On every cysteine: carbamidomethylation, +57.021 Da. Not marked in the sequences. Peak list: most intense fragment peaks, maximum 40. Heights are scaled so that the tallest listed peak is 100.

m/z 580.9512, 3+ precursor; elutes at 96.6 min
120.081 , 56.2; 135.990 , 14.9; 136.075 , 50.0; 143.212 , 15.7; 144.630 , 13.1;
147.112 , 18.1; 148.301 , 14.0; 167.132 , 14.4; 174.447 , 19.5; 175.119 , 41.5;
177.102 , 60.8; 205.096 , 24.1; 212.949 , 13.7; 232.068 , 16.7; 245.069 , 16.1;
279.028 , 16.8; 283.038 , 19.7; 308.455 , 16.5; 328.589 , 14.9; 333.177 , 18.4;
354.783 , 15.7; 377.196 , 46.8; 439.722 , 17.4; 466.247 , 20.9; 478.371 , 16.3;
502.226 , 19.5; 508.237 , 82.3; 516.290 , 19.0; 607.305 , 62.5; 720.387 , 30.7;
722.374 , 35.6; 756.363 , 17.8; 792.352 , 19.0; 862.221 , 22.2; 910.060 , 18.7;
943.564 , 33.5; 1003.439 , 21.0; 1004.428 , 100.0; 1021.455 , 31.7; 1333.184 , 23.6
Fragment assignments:
175.12 → y1 +R
377.20 → y3 +AM
508.24 → y4 +M
607.31 → y5 +V
720.39 → y6 +I
756.36 → y12(2+)
1021.46 → b8
1003.44 → b8-H2O
1004.43 → b8-NH3
502.23 → b8-H2O(2+)
136.08 → immonium Y
Peptide call: QTLERDYDIVMAMR
Reliability: 0.90
Chemical formula: C73H121N21O24S2
Calculated monoisotopic mass: 1739.8335 Da
Error: -1.0 ppm
Backbone bonds with an ion: 6 of 13
Protein match: Fatty acid synthase (FASN, A0A671VFH0)
Residues: 2189-2202
Observed mass: 1739.832 Da
Residues whose order the peaks leave open: Q1-T2, L3-D8, A12-M13

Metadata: The material is from Sparus aurata. The sample: material: liver; trial: overcrowding; time: 54 days. Protein digestion was performed with trypsin. Instrument used: Q Exactive.